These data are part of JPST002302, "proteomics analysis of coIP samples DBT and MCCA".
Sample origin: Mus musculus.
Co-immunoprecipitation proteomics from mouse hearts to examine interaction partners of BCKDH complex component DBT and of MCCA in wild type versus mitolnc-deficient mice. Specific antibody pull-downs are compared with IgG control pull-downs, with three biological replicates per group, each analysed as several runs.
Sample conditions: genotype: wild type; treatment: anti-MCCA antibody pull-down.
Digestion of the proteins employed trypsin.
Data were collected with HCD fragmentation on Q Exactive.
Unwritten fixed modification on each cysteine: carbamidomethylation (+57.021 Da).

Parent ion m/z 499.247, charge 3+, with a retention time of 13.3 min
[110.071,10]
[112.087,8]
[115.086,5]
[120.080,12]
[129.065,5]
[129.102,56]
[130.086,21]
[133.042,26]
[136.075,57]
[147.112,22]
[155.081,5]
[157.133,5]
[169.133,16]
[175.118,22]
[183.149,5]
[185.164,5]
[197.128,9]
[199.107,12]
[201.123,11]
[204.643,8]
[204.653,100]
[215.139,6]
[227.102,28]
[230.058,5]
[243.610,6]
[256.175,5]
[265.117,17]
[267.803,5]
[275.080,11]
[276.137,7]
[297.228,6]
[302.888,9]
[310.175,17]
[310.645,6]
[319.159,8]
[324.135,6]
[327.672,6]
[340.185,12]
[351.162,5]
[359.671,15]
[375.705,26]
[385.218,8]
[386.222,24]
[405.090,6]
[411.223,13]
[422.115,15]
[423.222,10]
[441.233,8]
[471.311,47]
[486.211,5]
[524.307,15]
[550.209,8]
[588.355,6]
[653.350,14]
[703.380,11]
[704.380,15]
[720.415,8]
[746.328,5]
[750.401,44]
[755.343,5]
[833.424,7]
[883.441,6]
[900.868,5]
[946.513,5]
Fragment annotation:
  147.112 y(1) +K
  310.175 y(2) +Y
  411.223 y(3) +T
  524.307 y(4) +L
  653.350 y(5) +E
  750.401 y(6) +P
  375.705 y(6)^2+
  946.513 y(8) +PV
  275.080 b(2) +CN
  422.115 b(3) +M[+15.9949]
  550.209 b(4) +K
  324.135 b(5)^2+ +P
  746.328 b(6) +V
  129.102 y(1)-18
  130.086 y(1)-17
  405.090 b(3)-17
  486.211 b(4)-64
  133.042 a(1)
  340.185 internal PEL
  423.222 internal PVPE
  441.233 internal PELT
  136.075 imm. Y
Proposed peptides:
#1 CNM[+15.9949]KPVPELTYK | high
Cleavages seen: 10 of 11 | From protein: Titin (Ttn, A2ASS6) | Protein positions: 15130-15141 | Measured neutral mass: 1494.719 Da | Stretches of unproven order: C1-N2